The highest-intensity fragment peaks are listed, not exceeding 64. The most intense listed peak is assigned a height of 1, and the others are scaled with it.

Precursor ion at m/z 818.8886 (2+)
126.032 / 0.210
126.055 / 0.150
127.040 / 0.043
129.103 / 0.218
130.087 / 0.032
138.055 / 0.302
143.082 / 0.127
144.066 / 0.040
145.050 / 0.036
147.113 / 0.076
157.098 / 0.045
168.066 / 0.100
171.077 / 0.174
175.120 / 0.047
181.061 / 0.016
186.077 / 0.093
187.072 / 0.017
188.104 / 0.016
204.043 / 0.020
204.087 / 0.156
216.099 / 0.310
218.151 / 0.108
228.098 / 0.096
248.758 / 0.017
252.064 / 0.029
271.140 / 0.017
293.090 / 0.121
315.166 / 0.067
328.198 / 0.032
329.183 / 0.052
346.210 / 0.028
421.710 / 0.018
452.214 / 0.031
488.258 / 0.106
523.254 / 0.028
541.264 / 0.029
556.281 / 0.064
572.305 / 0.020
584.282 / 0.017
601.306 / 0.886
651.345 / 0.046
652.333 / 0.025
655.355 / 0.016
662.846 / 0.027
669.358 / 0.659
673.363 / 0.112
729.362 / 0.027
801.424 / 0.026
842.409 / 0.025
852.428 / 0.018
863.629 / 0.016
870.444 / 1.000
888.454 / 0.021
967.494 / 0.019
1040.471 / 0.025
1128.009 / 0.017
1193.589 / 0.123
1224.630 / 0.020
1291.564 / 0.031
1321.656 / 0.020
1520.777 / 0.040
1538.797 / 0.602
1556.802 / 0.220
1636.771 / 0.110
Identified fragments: 147.113 y1 +K | 218.151 y2 +A | 346.210 y3 +Q | 572.305 y5 +PE | 669.358 y6 +P | 216.099 b2 +SQ | 315.166 b3 +V | 673.363 b6 +TTR | 801.424 b7 +Q | 1291.564 b11 | 129.103 y1-H2O | 130.087 y1-NH3 | 328.198 y3-H2O | 329.183 y3-NH3 | 651.345 y6-H2O | 652.333 y6-NH3 | 1224.630 y11-H3PO4 | 655.355 b6-H2O | 870.444 b8-H3PO4 | 967.494 b9-H3PO4 | 1193.589 b11-H3PO4 | 1321.656 b12-H3PO4 | 188.104 a2 | 1636.771 precursor | 452.214 internal PPEQ | 523.254 internal PPEQA
Possible sequences:
  SQVTTRQS[Phospho]PPEQAK | 99%
Molecular formula: C64H110N21O27P | Matched intensity: 45% | Protein: TBC1 domain family member 1 (A0A913XYD9) | Organism: Exaiptasia diaphana | Precursor neutral mass: 1635.763 Da | Cleavage: one end was not made by the enzyme

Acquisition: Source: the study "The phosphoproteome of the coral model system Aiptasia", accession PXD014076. The sample originates from Exaiptasia diaphana. Peptides were produced with trypsin as the protease. These are deconvoluted peaks, so an ion of higher charge, the precursor included, can appear at its 1+ m/z.